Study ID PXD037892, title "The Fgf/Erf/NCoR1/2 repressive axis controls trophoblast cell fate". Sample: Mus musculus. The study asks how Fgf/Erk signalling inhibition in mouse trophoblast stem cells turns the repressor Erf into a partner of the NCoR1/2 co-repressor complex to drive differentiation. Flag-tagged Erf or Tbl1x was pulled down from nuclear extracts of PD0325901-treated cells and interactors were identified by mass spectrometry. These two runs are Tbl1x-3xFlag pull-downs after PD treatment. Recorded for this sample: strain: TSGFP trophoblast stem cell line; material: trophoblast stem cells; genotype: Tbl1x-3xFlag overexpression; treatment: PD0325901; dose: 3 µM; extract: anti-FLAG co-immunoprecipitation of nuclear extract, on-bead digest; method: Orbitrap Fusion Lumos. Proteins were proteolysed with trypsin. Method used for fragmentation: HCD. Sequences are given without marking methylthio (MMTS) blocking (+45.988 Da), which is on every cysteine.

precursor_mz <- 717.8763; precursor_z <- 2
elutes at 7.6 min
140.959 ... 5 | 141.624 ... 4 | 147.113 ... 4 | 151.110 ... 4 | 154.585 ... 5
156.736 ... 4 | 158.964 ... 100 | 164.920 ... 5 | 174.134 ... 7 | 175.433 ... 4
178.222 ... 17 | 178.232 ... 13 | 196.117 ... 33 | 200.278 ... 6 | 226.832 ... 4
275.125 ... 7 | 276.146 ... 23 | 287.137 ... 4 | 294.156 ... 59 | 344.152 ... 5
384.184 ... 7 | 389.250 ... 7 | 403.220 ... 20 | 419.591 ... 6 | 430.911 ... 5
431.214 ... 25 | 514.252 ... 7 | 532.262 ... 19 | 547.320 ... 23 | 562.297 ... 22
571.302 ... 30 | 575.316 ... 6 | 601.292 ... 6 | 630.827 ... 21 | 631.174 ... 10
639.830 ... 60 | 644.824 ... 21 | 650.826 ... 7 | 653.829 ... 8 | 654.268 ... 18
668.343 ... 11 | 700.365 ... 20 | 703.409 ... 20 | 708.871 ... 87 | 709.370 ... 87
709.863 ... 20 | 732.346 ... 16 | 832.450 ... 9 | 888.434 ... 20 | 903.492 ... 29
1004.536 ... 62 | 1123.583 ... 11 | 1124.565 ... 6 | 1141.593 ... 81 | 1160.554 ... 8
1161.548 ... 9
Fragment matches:
y1	147.113
y3	389.250
y5	547.320
y7	703.409
y8	832.450
y9	903.492
y10	1004.536
y11	1141.593
y11(2+)	571.302
y12(2+)	639.830
y13(2+)	668.343
b3	294.156
b4	431.214
b5	532.262
b7	732.346
b9	888.434
b13(2+)	644.824
y11-H2O	1123.583
y11-NH3	1124.565
y11-H2O(2+)	562.297
y12-H2O(2+)	630.827
b3-H2O	276.146
b5-H2O	514.252
a4	403.220
p-H2O(2+)	708.871
internal-HH	275.125
p-H2O(2+) 13C	709.370
Likeliest peptide: VGHHTAEGVGTNKK (confidence 0.99)
Modified residues: none; Formula: C60H99N21O20; Monoisotopic mass: 1433.7375 Da; Bond coverage: 10 of 13; Species: Mus musculus; Order not fixed by the main ion series: G8-V9, G10-T11, N12-K13